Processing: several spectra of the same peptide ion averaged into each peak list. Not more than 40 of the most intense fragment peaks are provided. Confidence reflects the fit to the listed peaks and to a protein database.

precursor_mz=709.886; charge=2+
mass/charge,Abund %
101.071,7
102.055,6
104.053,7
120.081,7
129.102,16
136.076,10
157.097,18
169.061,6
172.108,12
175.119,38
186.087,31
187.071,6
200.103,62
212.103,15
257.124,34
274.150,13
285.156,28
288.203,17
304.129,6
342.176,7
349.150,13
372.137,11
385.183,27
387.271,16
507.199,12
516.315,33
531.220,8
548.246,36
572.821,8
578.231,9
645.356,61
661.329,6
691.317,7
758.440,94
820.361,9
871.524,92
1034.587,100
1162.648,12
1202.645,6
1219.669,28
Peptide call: [Carbamyl]-GVGQYLLEEVLR (0.99)
Modifications: carbamylation on the N-terminus
Intensity explained: 88%
Bonds covered: 10 of 11
Matched peaks: 101.07 is imm(Q), 102.06 is imm(E), 129.10 is internal-VG-CO, 136.08 is imm(Y), 157.10 is internal-VG, 172.11 is a2, 175.12 is y1, 186.09 is internal-GQ, 200.10 is b2, 257.12 is b3, 285.16 is internal-VGQ, 288.20 is y2, 349.15 is internal-GQY, 385.18 is b4, 387.27 is y3, 516.32 is y4, 531.22 is b5-NH3, 548.25 is b5, 572.82 is y9-H2O²⁺, 645.36 is y5, 661.33 is b6, 758.44 is y6, 871.52 is y7, 1034.59 is y8, 1162.65 is y9, 1202.65 is y10-NH3, 1219.67 is y10

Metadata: Taxon: Escherichia coli. The data were collected using HCD fragmentation.